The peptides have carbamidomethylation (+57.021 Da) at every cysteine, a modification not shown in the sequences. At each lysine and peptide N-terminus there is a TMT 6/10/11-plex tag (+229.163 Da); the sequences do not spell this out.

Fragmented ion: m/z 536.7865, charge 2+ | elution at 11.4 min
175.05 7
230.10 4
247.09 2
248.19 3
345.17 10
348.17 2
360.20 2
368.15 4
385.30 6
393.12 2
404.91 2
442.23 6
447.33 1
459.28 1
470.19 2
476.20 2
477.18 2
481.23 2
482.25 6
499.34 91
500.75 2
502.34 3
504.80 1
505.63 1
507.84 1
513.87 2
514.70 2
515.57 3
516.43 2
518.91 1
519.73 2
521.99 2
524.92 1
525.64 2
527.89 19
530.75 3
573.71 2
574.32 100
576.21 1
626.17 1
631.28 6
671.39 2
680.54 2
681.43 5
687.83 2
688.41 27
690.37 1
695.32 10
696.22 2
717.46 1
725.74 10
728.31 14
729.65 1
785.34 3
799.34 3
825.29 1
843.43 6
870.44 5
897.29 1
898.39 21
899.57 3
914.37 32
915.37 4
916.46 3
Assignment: DGGDNPLR, 0.99
PTMs: only the fixed ones | Elemental formula: C41[13C]4H74N13[15N]O16 | Precursor error: +6.8 ppm | Share of listed intensity explained: 66% | Backbone bonds with an ion: 5 of 7 | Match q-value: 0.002 | Protein match: Beta sliding clamp (dnaN, P0A990) | Residues: 208-215 | Taxon: Escherichia coli | Precursor neutral mass: 1071.558 Da
Explained peaks: b4 at 574.32, y4 at 499.34, b5 at 688.41, b7 at 898.39, precursor-H2O^2+ at 527.89, y7 at 728.31, b1 at 345.17, y1 at 175.05, y4-NH3 at 482.25, y3 at 385.30, a7 at 870.44, y3-NH3 at 368.15, b7 isotope at 899.57, b6 at 785.34

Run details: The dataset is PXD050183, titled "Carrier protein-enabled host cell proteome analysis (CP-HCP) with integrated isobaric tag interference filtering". The sample derives from Escherichia coli. Conditions of this sample: strain: DH5-alpha; material: cell lysate digest; medium: LB broth. enzyme=trypsin. Instrument and fragmentation method: Orbitrap Fusion, CID. Expect fragment mass errors of up to 0.5 m/z.